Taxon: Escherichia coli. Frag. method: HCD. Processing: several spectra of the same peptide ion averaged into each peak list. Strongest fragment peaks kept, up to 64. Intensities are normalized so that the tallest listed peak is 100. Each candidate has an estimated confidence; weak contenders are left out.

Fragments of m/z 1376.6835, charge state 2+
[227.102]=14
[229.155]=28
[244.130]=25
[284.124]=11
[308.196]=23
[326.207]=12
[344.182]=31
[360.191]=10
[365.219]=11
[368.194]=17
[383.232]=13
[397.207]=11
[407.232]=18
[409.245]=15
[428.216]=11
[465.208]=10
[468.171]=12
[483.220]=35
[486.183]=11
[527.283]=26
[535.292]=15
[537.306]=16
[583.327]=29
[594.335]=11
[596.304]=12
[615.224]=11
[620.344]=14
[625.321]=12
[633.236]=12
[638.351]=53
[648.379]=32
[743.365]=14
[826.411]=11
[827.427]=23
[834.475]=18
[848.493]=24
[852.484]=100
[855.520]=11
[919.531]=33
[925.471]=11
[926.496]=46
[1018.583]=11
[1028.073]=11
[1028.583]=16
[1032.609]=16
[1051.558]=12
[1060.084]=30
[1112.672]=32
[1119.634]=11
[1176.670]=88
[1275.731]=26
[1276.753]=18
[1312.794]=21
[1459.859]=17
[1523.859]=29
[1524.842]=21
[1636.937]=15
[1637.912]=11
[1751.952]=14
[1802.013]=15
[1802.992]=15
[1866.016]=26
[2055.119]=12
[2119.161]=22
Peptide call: EASTDEPGVN[Deamidated]DLFTVGTVASILQM[Oxidation]LK
Posterior probability: 99%
Modified residues: deamidation on N10 and oxidation on M24; Monoisotopic mass: 2751.3524 Da; Bond coverage: 12 of 25; Protein's organism: Escherichia coli; Order not fixed by the main ion series: E1-E6, P7-N10, F13-T14, T17-V18, S20-I21, M24-K26
Identified fragments: {"1176.670": "y11", "919.531": "y8", "648.379": "y5", "1112.672": "y11-CH4SO", "1523.859": "y14", "1275.731": "y12", "848.493": "y7", "1312.794": "y13-CH4SO", "1524.842": "y14 M+1", "1276.753": "y12 M+1", "407.232": "y3", "1459.859": "y14-CH4SO", "1636.937": "y15", "535.292": "y4", "1802.992": "y17-CH4SO", "1751.952": "y16", "1051.558": "y20-H2O++", "633.236": "b6", "486.183": "b5-H2O", "855.520": "y8-CH4SO", "1119.634": "y10", "615.224": "b6-H2O", "284.124": "internal-EPG"}